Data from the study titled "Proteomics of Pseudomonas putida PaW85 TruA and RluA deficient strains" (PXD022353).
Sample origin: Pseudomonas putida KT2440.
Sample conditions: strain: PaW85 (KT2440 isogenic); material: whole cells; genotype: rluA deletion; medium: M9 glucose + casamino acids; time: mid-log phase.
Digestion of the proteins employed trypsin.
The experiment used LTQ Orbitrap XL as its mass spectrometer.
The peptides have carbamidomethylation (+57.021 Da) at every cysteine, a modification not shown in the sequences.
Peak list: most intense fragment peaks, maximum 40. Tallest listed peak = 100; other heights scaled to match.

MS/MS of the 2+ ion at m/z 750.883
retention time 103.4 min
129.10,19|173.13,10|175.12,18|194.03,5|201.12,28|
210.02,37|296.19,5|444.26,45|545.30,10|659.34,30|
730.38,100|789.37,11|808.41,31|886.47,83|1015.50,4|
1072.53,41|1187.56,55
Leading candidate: LSIDGEGVANTPATR
Match confidence: high
Share of listed intensity explained: 81%
Cleavages seen: 10 of 14
Neutral mass: 1499.751 Da
Residues whose order the peaks leave open: L1-S2, G7-V8, P12-T14
Peak annotations: y1 = 175.12; y4 = 444.26; y5 = 545.30; y6 = 659.34; y7 = 730.38; y9 = 886.47; y10 = 1015.50; y11 = 1072.53; y12 = 1187.56; b2 = 201.12; b3-H2O = 296.19; a2 = 173.13